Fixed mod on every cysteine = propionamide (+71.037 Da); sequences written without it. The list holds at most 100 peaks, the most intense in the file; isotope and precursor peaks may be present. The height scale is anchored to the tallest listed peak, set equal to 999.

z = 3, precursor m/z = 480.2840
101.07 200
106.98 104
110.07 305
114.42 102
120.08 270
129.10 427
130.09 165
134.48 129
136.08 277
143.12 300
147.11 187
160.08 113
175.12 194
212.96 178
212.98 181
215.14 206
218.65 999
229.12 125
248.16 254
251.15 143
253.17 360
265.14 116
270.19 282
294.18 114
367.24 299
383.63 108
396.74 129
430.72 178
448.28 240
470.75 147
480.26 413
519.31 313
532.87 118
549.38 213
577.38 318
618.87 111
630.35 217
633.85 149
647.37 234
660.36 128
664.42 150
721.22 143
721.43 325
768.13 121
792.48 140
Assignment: LRPPLSGAQASITK (0.99)
Molecular formula: C63H111N19O19
Matched intensity: 46%
Cleavages seen: 9 of 13
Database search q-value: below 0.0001
Protein: Protein deacetylase HDAC6 (HDAC6, A0A3Q1MFK1)
Species: Bos taurus
Residues whose order the peaks leave open: L1-R2, P4-L5, S6-G7, S11-I12
Peak labels:
* 101.07 = immonium Q
* 129.10 = y1-H2O
* 130.09 = y1-NH3
* 147.11 = y1
* 175.12 = b3-H2O++
* 215.14 = internal IT
* 248.16 = y2
* 253.17 = b2-NH3
* 270.19 = b2
* 367.24 = b3
* 396.74 = b8++
* 448.28 = y4
* 519.31 = y5
* 549.38 = a5
* 577.38 = b5
* 630.35 = y6-NH3
* 647.37 = y6
* 721.43 = b7

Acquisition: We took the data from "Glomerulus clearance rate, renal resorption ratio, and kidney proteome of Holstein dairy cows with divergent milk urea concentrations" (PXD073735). The sample analysed here came from Bos taurus. Protein digestion was performed with trypsin. Analysis was carried out on Q Exactive HF.